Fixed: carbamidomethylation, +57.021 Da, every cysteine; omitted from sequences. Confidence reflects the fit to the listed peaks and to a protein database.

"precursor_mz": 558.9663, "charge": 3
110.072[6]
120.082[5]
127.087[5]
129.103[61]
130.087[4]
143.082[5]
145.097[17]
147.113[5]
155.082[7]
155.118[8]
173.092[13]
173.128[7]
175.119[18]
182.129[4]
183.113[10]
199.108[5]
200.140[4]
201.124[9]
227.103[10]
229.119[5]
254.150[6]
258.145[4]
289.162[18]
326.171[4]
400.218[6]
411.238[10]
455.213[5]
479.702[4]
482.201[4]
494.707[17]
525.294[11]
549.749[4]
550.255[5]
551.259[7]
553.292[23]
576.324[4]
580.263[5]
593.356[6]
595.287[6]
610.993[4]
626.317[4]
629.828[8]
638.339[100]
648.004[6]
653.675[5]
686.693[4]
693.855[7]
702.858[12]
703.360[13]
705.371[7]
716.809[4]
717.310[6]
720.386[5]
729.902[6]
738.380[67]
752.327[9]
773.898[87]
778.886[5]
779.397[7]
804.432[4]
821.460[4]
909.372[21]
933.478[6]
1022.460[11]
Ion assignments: 127.087: b3-18(2+), 143.082: int(AA), 175.119: y1, 182.129: b2-18, 183.113: b2-17, 199.108: int(EP-28), 200.140: b2, 201.124: int(EV-28), 227.103: int(EP), 229.119: int(EV), 254.150: b3-17, 326.171: int(PEV), 400.218: b4, 411.238: y6(2+), 455.213: int(EPEV), 525.294: y8(2+), 553.292: p-17(3+), 576.324: y4-17, 593.356: y4, 626.317: b6, 629.828: y10-17(2+), 638.339: y10(2+), 693.855: y11-18(2+), 702.858: y11(2+), 703.360: y11(2+) isotope, 705.371: y5-17, 738.380: y12(2+), 773.898: y13(2+), 804.432: y6-17, 821.460: y6, 933.478: y7-17
What it could be:
  KAAEPEVEVEVYRR [secure]
Monoisotopic mass: 1673.8737 Da
Mass error: +2.0 ppm
Share of listed intensity explained: 61%
Bond coverage: 8 of 13
From protein: Uncharacterized protein KIAA0930 (KIAA0930, Q6ICG6)
Residues: 72-85
Protein's organism: Homo sapiens
Observed mass: 1673.877 Da

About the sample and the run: This sample is of Homo sapiens origin. The digest was prepared with trypsin. Fragmentation technique: HCD.